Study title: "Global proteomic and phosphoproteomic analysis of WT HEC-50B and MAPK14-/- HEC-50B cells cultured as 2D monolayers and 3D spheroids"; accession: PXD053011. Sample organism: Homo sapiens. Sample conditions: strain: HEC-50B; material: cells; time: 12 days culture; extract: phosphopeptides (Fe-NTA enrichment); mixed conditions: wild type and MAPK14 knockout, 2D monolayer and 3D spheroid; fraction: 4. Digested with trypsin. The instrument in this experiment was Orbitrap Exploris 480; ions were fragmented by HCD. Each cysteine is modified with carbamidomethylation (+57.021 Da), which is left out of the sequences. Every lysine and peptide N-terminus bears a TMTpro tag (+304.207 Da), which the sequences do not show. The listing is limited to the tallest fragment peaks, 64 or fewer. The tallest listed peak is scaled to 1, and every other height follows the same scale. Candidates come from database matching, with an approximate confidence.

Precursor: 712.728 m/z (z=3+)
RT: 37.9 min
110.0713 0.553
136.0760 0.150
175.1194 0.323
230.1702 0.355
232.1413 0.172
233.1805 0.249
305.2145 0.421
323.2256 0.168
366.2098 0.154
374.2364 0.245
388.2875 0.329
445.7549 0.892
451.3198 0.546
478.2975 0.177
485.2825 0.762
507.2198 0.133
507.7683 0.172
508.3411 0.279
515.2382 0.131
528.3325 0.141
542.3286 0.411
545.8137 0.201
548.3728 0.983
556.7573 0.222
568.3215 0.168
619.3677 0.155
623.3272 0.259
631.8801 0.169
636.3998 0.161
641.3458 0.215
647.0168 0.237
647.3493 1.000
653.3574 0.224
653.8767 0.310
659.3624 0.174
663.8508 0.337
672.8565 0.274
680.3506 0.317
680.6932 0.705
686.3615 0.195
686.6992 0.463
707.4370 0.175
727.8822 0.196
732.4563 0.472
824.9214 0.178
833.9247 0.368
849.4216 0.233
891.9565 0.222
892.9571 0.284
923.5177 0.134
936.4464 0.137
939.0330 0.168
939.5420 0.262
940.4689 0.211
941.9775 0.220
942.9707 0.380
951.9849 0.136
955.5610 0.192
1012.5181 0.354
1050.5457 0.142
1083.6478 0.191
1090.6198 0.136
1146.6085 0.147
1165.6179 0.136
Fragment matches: 451.3198 = y1 +K; 548.3728 = y2 +P; 732.4563 = y4 +PS; 478.2975 = b3++ +KMS; 1083.6478 = b4 +Q; 542.3286 = b4++; 619.3677 = b6++ +PG; 955.5610 = y7-H3PO4; 653.8767 = b7-H3PO4++; 305.2145 = whole tag
Best hit: KMSQPGS(+79.97)PSPK
Confidence: 99%
Other contenders: n/a
Elemental formula: C72[13C]21H158N17[15N]6O28PS; Monoisotopic mass: 2135.1632 Da; Bonds covered: 6 of 10; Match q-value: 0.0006